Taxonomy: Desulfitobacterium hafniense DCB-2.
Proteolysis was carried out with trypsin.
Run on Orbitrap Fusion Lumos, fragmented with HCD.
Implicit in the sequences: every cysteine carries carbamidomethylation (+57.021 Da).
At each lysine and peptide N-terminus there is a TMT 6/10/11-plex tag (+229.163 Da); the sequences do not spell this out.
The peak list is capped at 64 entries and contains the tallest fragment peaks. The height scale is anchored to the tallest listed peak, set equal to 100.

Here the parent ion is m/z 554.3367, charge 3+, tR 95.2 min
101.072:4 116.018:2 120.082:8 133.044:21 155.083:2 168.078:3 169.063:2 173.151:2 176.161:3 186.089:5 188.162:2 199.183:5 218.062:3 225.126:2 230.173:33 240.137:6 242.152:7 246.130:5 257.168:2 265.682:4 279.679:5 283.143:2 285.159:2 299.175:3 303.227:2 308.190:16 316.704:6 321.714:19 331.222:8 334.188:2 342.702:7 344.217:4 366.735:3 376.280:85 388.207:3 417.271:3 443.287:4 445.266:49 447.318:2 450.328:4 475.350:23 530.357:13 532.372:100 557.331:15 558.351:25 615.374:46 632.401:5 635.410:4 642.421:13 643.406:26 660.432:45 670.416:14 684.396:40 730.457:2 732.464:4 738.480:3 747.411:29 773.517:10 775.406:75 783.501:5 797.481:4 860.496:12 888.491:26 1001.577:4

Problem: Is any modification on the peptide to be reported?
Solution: No.

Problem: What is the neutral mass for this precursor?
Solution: 1659.988 Da, calculated as (m/z − 1.00728) × 3.

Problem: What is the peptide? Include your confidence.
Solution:
  TNIGCIIQGVK | 99%

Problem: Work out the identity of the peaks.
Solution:
  101.072 Q immonium
  133.044 C(cam) immonium
  186.089 QG internal
  218.062 GC internal
  230.173 whole tag
  242.152 IQ internal
  285.159 NIG internal
  299.175 IQG internal
  303.227 a1
  331.222 b1
  376.280 y1
  417.271 a2
  445.266 b2
  475.350 y2
  530.357 a3
  532.372 y3
  558.351 b3
  615.374 b4
  642.421 y4-H2O
  643.406 y4-NH3
  660.432 y4
  747.411 a5
  773.517 y5
  775.406 b5
  860.496 a6
  888.491 b6
  1001.577 b7